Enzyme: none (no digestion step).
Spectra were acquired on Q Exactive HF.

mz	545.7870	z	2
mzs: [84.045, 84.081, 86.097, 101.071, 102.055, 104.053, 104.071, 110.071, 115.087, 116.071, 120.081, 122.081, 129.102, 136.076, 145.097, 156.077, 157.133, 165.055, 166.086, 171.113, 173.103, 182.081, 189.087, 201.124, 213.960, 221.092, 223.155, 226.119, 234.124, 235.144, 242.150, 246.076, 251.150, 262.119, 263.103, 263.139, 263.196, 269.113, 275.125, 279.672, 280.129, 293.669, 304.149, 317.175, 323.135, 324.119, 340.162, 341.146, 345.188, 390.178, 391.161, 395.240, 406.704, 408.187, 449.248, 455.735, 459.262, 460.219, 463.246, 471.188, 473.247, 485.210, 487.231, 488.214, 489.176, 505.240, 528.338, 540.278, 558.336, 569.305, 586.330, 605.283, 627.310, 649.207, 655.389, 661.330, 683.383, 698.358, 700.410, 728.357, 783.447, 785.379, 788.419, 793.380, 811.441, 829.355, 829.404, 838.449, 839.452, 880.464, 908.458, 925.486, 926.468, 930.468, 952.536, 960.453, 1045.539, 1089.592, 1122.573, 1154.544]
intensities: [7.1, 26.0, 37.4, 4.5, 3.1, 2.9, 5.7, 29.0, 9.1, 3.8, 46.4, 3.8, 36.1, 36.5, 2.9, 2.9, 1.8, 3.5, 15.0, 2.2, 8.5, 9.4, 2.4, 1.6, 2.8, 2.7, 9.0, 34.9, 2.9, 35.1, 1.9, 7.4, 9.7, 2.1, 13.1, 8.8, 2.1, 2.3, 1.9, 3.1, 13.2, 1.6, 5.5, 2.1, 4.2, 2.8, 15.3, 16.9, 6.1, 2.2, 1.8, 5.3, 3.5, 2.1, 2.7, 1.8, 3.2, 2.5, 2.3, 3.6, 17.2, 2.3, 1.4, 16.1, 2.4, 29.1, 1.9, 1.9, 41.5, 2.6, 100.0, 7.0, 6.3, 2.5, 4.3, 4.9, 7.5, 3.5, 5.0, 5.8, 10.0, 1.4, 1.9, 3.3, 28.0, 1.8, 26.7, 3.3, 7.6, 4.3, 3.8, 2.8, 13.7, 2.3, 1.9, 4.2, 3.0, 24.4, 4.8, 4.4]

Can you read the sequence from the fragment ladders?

The precursor, m/z 545.7870 with charge state 2+, has neutral mass 1089.559 Da.

For the y series, read from the C-terminus and start from water plus a proton (19.018):
y1 166.086: +147.068 = F
y2 280.129: +114.043 = N
y3 408.187: +128.058 = Q
y4 505.240: +97.053 = P
MH+ exceeds the last y ion by 585.33, corresponding to unidentified residues

For the b series, read from the N-terminus and start from a proton (1.007):
b2 189.087: +188.080 = tentatively G + M, or S + T, order unknown
b3 345.188: +156.101 = R
b4 473.247: +128.059 = Q
b5 586.330: +113.083 = L/I
b6 683.383: +97.053 = P
b7 811.441: +128.058 = Q
b8 925.486: +114.045 = N
The gap from the last b ion to the whole peptide (MH+, less water) is 147.07, which corresponds to F

Result: [gap 188.080]RQLPQNF, incomplete where a mass is shown. Read L as L or I.

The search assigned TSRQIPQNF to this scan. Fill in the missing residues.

Gap 188.080 -> TS (188.080)
Calculated mass 1089.557 Da; observed 1089.559 Da.

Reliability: firm, 99%
Assignments: 84.045 immonium Q-NH3, 86.097 immonium L/I, 101.071 immonium Q, 120.081 immonium F, 166.086 y_1, 189.087 b_2, 262.119 y_2-H2O, 263.103 y_2-NH3, 280.129 y_2, 293.669 b_5^2+, 340.162 internal PQN, 345.188 b_3, 390.178 y_3-H2O, 391.161 y_3-NH3, 408.187 y_3, 463.246 b_8^2+, 473.247 b_4, 487.231 y_4-H2O, 488.214 y_4-NH3, 505.240 y_4, 558.336 a_5, 569.305 b_5-NH3, 586.330 b_5, 655.389 a_6, 683.383 b_6, 783.447 a_7, 811.441 b_7, 908.458 b_8-NH3, 925.486 b_8
Apparently also in the isolation window: YVTTSTRTY, 2+, precursor 546.27. Ions: 182.081 y_1, 263.139 b_2, 540.278 y_4, 627.310 y_5, 728.357 y_6, 829.404 y_7